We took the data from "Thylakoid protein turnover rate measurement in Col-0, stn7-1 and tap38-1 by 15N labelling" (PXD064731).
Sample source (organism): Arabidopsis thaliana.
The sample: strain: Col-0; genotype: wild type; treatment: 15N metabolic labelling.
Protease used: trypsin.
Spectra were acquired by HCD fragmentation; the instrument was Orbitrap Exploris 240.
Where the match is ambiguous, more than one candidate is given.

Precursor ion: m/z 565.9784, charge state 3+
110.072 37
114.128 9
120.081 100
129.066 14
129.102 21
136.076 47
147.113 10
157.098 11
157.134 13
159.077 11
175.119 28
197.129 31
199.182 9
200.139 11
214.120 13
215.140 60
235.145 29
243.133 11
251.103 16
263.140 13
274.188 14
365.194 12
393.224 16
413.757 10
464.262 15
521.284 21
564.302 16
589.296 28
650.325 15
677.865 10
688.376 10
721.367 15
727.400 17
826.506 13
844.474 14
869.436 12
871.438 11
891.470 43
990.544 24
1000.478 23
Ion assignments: 175.119 y1 | 393.224 y3 | 521.284 y4 | 650.325 y5 | 721.367 y6 | 891.470 y8 | 990.544 y9 | 564.302 y10^2 | 677.865 y12^2 | 727.400 y13^2 | 243.133 b2 | 688.376 b6-H2O | 844.474 b8-H2O | 215.140 a2 | 129.102 internal-VG-CO | 157.098 internal-VG | 214.120 internal-VN | 365.194 internal-NIH | 464.262 internal-VNIH | 110.072 immonium H | 120.081 immonium F
Leading candidate: EIVNIHVGLAEQAFR - confident, 99%
Error: +1.7 ppm | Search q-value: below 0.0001 | Observed mass: 1694.913 Da | Order not shown by the fragments: E1-I2, N4-I5, G8-L9, A13-F14